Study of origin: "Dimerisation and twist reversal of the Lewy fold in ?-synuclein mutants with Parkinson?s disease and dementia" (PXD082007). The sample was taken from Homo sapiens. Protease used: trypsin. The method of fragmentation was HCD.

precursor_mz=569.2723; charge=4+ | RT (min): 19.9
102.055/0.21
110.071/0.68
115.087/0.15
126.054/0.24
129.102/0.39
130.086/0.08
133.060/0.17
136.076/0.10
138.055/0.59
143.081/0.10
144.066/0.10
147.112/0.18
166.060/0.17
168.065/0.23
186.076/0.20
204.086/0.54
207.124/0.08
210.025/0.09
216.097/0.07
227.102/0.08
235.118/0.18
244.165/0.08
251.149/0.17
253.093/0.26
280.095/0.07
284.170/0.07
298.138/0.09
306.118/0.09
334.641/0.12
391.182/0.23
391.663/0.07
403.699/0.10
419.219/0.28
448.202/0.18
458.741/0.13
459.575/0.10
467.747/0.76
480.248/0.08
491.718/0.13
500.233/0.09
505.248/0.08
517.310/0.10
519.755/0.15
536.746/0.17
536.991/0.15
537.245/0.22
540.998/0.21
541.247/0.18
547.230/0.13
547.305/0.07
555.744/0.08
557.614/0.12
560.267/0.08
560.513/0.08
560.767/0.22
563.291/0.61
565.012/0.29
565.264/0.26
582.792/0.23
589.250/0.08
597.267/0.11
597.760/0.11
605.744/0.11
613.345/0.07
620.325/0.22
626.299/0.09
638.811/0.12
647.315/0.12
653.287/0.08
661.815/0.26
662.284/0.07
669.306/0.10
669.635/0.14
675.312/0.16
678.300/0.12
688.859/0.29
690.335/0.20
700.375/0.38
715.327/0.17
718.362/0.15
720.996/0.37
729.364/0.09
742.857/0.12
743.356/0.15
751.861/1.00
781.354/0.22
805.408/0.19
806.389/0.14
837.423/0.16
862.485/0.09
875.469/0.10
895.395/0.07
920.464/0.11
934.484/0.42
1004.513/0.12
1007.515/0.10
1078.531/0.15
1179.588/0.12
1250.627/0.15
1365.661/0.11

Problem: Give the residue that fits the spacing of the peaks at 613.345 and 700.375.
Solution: The gap comes to 87.030. The residue that fits is serine (S), residue mass 87.032.

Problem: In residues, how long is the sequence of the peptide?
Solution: Residues: 19.

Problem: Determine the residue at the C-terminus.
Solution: K = lysine.

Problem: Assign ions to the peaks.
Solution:
147.112	y1 +K
613.345	y4 +FRY
700.375	y5 +S
419.219	y6^2+ +H
934.484	y7 +P
467.747	y7^2+
582.792	y9^2+ +TE
690.335	y11^2+ +SQ
675.312	y17^3+
720.996	y18^3+ +H
540.998	y18^4+
251.149	b2 +IH
781.354	b7
391.182	b7^2+
895.395	b8 +N
448.202	b8^2+
491.718	b9^2+ +S
555.744	b10^2+ +Q
129.102	y1-H2O
130.086	y1-NH3
458.741	y7-H2O^2+
505.248	b4-NH3
547.230	b10-NH3^2+
597.267	b11-H2O^2+
597.760	b11-NH3^2+
662.284	b12-NH3^2+
565.012	prec-NH3^4+
102.055	immonium E
110.071	immonium H
136.076	immonium Y
541.247	y18^4+ 13C
565.264	prec-NH3^4+ 13C

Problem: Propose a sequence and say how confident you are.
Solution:
1) IHRDSGDNSQTEPHSFRYK (confidence 99%)